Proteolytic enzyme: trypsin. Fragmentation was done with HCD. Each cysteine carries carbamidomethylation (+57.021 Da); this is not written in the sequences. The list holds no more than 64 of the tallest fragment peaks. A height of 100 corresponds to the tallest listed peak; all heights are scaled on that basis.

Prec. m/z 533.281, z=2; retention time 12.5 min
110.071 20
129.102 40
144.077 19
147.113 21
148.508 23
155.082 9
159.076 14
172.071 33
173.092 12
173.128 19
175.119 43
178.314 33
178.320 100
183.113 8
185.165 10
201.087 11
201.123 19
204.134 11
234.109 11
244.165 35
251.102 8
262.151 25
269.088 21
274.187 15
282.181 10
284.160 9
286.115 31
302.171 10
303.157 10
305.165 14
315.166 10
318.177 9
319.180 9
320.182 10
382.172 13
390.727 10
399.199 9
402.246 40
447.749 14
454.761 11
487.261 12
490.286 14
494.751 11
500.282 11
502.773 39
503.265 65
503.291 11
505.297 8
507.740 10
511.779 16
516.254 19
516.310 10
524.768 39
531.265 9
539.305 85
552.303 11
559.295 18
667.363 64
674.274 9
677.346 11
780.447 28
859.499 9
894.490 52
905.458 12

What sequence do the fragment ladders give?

Precursor m/z 533.281, charge 2+, neutral mass 1064.547 Da.

Here is the y series, read from the C-terminus and starting from water plus a proton (19.018):
y1 175.119: +156.101 = R
y2 274.187: +99.068 = V
y3 402.246: +128.059 = Q
y4 539.305: +137.059 = H
y5 667.363: +128.058 = Q
y6 780.447: +113.084 = L/I
y7 894.490: +114.043 = N
Taking the last y ion from MH+ leaves 171.06 = possibly G + N (order not shown)

We read the b series from the N-terminus, starting from a proton (1.007):
b 172.071: +171.064 = possibly G + N (order not shown)
b 286.115: +114.044 = N
b 399.199: +113.084 = L/I

The steps fix (171.064 Da)NLQHQVR, where a mass stands for residues that they leave open. I and L are not distinguished.

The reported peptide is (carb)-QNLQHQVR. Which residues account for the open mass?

The gap of 171.064 is (carb)-Q, calculated 171.064.
Whole peptide: calculated 1064.548 Da, measured 1064.547.

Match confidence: 0.85
Fragment annotation: imm. H (110.071), a1 (144.077), b1 (172.071), y1 (175.119), b2-NH3 (269.088), y2 (274.187), b2 (286.115), b3-NH3 (382.172), y6++ (390.727), b3 (399.199), y3 (402.246), y7++ (447.749), parent-NH3++ (524.768), y4 (539.305), y5 (667.363), y6 (780.447), y7 (894.490)